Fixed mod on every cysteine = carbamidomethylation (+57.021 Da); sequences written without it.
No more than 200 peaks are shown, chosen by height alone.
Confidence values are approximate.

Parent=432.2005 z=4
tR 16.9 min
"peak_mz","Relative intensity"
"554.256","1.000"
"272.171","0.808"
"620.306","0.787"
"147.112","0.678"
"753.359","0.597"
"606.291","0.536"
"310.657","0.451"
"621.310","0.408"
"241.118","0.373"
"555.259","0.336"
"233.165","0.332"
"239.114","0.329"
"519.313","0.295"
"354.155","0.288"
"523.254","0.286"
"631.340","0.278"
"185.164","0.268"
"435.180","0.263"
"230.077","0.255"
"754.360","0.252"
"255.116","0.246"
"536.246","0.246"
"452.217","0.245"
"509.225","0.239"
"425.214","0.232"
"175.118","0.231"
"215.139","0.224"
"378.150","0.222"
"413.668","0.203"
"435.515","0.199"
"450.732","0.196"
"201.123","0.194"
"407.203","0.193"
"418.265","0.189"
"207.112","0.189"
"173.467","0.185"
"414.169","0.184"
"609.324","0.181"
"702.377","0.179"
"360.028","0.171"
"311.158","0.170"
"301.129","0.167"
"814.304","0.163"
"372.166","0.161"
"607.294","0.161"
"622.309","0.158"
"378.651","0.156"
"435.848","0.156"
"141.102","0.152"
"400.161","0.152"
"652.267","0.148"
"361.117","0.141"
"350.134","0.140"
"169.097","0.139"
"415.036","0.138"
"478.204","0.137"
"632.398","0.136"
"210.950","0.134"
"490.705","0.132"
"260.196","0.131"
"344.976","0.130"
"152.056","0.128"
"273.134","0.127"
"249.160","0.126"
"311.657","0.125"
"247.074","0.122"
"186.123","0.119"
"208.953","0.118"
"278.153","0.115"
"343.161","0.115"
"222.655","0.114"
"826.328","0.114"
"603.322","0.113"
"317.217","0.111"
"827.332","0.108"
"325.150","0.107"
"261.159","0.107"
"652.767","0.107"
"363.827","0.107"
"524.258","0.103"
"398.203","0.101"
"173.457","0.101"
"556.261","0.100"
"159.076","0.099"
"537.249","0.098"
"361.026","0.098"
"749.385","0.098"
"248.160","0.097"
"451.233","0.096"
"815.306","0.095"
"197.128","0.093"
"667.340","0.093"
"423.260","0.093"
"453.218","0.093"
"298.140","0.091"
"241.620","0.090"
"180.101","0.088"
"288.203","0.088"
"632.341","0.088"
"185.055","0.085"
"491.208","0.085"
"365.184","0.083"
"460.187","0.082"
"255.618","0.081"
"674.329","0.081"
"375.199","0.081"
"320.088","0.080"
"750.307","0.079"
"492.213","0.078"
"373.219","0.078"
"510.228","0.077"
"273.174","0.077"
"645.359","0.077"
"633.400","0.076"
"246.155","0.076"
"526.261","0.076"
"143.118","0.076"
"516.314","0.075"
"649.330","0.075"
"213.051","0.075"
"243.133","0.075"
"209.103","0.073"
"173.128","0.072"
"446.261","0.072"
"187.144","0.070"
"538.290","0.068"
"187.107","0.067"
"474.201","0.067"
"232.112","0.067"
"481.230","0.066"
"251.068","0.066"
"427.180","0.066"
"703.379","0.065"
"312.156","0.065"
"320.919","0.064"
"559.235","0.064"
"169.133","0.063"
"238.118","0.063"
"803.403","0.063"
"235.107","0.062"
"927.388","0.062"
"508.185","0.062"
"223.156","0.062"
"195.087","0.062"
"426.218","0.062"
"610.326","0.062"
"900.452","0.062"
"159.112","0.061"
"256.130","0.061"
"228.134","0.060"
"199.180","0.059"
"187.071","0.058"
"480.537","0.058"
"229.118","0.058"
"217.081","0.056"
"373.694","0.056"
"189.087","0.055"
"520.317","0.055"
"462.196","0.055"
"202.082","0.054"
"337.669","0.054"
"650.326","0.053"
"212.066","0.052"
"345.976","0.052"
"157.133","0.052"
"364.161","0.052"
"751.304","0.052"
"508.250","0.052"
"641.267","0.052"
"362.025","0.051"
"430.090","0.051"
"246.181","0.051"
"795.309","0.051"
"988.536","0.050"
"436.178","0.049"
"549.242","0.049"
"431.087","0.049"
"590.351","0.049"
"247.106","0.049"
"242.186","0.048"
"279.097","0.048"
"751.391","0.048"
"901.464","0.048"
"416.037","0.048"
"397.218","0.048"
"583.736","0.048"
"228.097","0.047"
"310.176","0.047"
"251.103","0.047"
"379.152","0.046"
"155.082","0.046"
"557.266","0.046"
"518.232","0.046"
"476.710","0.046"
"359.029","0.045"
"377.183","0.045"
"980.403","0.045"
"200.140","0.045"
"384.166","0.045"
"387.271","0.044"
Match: HYAHMDAPGHADYIK
Conf.: 99%
Alternatives: -
Elemental formula: C77H108N22O22S; Intensity explained: 22%; Cleavages seen: 12 of 14; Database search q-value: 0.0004; Stretches of unproven order: H1-Y2, M5-D6
Identified fragments: 147.112 y1, 242.186 y2-18, 255.116 b4^2, 255.618 b4^2+i, 260.196 y2, 273.134 a2, 301.129 b2, 350.134 internal-ADY, 354.155 b3-18, 365.184 y6-17^2, 372.166 b3, 373.694 y6^2, 378.150 b6^2, 378.651 b6^2+i, 379.152 b6^2+2i, 413.668 b7^2, 414.169 b7^2+i, 423.260 y3, 435.180 b12^3, 435.515 b12^3+i, 435.848 b12^3+2i, 450.732 y8^2, 451.233 y8^2+i, 462.196 b8^2, 478.204 internal-PGHAD, 481.230 a4, 490.705 b9^2, 491.208 b9^2+i, 509.225 b4, 510.228 b4+i, 538.290 y4, 559.235 b10^2, 609.324 y5, 610.326 y5+i, 641.267 internal-PGHADY, 652.267 b12^2, 652.767 b12^2+i, 803.403 y7, 826.328 b7, 827.332 b7+i, 900.452 y8, 980.403 b9

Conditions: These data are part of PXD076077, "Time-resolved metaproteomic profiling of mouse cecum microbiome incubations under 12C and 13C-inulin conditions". Protease used: trypsin. Fragmentation was carried out by HCD, with Orbitrap Fusion as the instrument.